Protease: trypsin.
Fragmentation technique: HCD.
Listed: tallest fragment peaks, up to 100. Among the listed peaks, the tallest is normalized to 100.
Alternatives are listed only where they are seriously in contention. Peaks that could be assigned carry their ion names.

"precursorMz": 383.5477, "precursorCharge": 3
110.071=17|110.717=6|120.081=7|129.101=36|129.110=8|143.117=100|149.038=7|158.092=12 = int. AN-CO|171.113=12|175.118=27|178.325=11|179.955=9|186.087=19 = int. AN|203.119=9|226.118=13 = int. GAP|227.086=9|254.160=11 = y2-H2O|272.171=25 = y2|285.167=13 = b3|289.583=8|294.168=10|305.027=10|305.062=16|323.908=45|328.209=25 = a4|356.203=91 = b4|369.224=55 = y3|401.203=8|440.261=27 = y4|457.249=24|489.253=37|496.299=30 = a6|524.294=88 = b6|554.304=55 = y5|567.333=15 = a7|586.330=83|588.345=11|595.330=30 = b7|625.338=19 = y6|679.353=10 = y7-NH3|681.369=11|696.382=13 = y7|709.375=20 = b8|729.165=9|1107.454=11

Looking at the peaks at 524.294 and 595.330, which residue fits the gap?
The distance between the peaks is 71.036, which fits the residue mass of alanine (A), 71.037.

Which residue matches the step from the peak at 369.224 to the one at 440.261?
The step is 71.037; alanine (A) has residue mass 71.037 and matches it.

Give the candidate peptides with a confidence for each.
RAGAPAANAPRP
Reliability: confident

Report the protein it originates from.
Putative tRNA (cytidine(32)/guanosine(34)-2'-O)-methyltransferase (FGENESH: predicted gene_12.218, A0A0K3CNC7, Rhodotorula toruloides), residues 290 to 301.

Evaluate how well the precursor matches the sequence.
We calculate m/z 383.5476, so the error is +0.2 ppm.

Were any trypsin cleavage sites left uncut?
Missed cleavages: 1; C-terminal to R1.